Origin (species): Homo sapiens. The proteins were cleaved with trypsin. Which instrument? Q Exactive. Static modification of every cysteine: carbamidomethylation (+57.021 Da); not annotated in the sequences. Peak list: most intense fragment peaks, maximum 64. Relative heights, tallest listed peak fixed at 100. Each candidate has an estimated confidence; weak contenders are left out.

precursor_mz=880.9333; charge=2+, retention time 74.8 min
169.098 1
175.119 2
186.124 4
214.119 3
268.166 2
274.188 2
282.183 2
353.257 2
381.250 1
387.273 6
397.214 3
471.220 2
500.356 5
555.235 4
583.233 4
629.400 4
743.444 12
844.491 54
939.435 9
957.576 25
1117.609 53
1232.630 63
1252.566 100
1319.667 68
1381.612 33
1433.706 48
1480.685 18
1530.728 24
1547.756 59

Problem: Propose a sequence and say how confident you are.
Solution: NVNNSDCITNEILVR
Assignment confidence: 0.99
Alternative assignments: none

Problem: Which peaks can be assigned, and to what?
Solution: 1319.667 [y11] | 1232.630 [y10] | 1547.756 [y13] | 844.491 [y7] | 1117.609 [y9] | 1433.706 [y12] | 957.576 [y8] | 1530.728 [y13-NH3] | 743.444 [y6] | 387.273 [y3] | 500.356 [y4] | 186.124 [a2] | 629.400 [y5] | 214.119 [b2] | 175.119 [y1] | 274.188 [y2]

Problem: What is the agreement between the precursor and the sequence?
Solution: From the calculated m/z, 880.9334, an error of -0.1 ppm follows.

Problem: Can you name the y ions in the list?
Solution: y1, y2, y3, y4, y5, y6, y7, y8, y9, y10, y11, y12 and y13.

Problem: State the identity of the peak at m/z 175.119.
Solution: Ion y1 is the peak at m/z 175.119: the last residue (R), charge 1+.